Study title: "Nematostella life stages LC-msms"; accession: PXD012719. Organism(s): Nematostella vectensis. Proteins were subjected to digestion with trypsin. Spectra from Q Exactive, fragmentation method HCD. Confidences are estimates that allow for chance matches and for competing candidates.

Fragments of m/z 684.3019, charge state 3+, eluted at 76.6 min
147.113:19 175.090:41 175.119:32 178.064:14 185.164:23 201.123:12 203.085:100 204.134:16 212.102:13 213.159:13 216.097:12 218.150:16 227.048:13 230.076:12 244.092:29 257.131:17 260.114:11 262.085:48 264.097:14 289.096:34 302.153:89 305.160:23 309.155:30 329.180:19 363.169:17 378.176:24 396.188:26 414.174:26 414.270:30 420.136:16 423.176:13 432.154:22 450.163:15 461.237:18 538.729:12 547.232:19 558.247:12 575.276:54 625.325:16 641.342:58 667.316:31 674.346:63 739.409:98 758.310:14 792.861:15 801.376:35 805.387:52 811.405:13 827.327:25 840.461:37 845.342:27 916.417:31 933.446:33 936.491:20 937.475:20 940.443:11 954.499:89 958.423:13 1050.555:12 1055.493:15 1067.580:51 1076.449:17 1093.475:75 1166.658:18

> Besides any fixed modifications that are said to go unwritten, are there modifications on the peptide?
Yes, as follows: carbamidomethylation on C2 and carbamidomethylation on C10.

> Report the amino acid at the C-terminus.
Lysine, i.e. K.

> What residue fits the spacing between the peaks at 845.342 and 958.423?
Taking the difference yields 113.081, in agreement with leucine or isoleucine (L/I), residue mass 113.084.

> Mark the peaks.
y1 +K: 147.11
y2 +A: 218.15
y4 +NE: 461.24
y5 +N: 575.28
y6 +V: 674.35
y7 +M: 805.39
y8 +Q: 933.45
y9 +C[Carbamidomethyl]: 1093.48
y14++: 801.38
b2 +TC[Carbamidomethyl]: 262.09
b4 +TS: 450.16
b7 +PPN: 758.31
b8 +S: 845.34
b9 +I: 958.42
y2-NH3: 201.12
y3-H2O: 329.18
y5-NH3: 558.25
y8-NH3: 916.42
y9-NH3: 1076.45
y9-NH3++: 538.73
y14-NH3++: 792.86
b4-H2O: 432.15
b8-H2O: 827.33
PPN internal: 309.16
SPPN internal: 396.19
C[Carbamidomethyl]QM internal: 420.14

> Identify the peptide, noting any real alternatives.
TC[Carbamidomethyl]TSPPNSIC[Carbamidomethyl]QMVNNEAK
Assignment confidence: 99%

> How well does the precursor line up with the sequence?
Calculated m/z: 684.3045; error: -3.9 ppm.

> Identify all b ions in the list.
b2, b4, b7, b8 and b9.